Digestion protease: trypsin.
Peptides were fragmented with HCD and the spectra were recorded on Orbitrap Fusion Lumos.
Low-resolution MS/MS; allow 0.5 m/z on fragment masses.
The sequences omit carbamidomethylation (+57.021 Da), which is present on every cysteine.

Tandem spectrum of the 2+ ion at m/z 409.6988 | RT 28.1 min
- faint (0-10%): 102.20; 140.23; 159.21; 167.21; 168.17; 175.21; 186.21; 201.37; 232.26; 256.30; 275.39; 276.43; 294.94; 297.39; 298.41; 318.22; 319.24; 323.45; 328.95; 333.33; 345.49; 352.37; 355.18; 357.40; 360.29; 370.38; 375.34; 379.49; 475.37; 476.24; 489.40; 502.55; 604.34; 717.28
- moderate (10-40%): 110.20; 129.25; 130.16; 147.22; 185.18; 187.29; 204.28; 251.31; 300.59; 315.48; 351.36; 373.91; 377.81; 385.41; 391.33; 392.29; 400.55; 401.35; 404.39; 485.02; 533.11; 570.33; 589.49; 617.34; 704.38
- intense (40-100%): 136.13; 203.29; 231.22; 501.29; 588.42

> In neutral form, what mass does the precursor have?
Multiplying (m/z − 1.00728) by 2 gives a neutral mass of 817.383 Da.

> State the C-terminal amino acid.
Lysine, written K.

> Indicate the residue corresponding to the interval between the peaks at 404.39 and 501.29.
gap=96.90; residue=proline (P); residue mass=97.05

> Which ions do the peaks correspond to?
y1 +K at 147.22; y2 +G at 204.28; y3 +E at 333.33; y4 +A at 404.39; y5 +P at 501.29; y5++ at 251.31; y6 +S at 588.42; y6++ at 294.94; b2 +TE at 231.22; b3 +S at 318.22; y1-H2O at 129.25; a2 at 203.29; y6 M+1 at 589.49

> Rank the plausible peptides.
TESPAEGK 99%

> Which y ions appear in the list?
y1, y2, y3, y4, y5 and y6.

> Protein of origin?
Matrin-3 (Matr3, Q8K310), residues 617 to 624; the same sequence is also encoded elsewhere (other genes: 1).

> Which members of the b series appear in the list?
b2 and b3.